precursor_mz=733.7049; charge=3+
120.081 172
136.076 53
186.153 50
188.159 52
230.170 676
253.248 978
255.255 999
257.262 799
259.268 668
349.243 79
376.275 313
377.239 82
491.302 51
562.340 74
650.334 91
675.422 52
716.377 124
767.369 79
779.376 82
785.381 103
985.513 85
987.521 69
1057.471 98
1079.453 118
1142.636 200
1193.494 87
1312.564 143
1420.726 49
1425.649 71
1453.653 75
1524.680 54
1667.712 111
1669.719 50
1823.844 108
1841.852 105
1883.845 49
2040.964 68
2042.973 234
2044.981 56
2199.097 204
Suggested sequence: [TMT6plex]-FSGEEYDNFLALADK[TMT6plex] and a sodium ion in place of a proton (+21.982 Da), position not fixed by the fragments (0.90)
Protein: Protein disulfide-isomerase (KIW84_052612, A0A9D4WP68)
Position in protein: 172-186
Taxon: Pisum sativum
Neutral mass: 2198.093 Da
Peak labels:
120.081 172 F immonium
136.076 53 Y immonium
186.153 50 unassigned
188.159 52 unassigned
230.170 676 whole tag
253.248 978 unassigned
255.255 999 unassigned
257.262 799 unassigned
259.268 668 unassigned
349.243 79 a1
376.275 313 y1
377.239 82 b1
491.302 51 y2
562.340 74 y3
650.334 91 b4
675.422 52 y4
716.377 124 unassigned
767.369 79 unassigned
779.376 82 b5
785.381 103 unassigned
985.513 85 unassigned
987.521 69 unassigned
1057.471 98 unassigned
1079.453 118 b7
1142.636 200 unassigned
1193.494 87 b8
1312.564 143 unassigned
1420.726 49 y10
1425.649 71 a10
1453.653 75 b10
1524.680 54 b11
1667.712 111 unassigned
1669.719 50 unassigned
1823.844 108 b14
1841.852 105 unassigned
1883.845 49 unassigned
2040.964 68 unassigned
2042.973 234 unassigned
2044.981 56 unassigned
2199.097 204 p

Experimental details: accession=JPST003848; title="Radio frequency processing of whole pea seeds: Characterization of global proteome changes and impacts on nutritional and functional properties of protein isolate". The sample was obtained from Lathyrus oleraceus subsp. oleraceus. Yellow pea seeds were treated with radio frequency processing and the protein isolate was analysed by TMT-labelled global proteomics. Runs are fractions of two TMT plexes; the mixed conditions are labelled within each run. Cleavage enzyme: trypsin. Spectrometer: Q Exactive.